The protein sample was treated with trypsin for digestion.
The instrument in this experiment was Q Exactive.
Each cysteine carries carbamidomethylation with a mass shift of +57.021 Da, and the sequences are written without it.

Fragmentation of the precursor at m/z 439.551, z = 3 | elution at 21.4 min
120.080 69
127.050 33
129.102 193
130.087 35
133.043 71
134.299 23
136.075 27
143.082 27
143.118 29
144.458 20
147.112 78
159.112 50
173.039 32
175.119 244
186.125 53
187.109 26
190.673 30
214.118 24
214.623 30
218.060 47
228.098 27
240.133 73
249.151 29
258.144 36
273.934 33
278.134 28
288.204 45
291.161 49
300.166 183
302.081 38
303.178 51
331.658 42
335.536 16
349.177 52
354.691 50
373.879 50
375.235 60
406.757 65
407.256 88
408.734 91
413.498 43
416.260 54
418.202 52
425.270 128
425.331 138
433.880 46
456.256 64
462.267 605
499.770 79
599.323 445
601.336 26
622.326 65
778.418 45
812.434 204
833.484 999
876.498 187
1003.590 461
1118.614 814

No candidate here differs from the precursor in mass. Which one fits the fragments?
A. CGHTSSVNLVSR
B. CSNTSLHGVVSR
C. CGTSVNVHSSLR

The answer is C. Match counts for b and y ions: 2 for A, 1 for B and 10 for C.

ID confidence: 99%
Assignments:
462.267 → y4
599.323 → y5
175.119 → y1
812.434 → y7
300.166 → y5^2
499.770 → y9^2
133.043 → a1
456.256 → y8^2
375.235 → y3
291.161 → y5-H2O^2
218.060 → b2
433.880 → precursor-NH3^3
288.204 → y2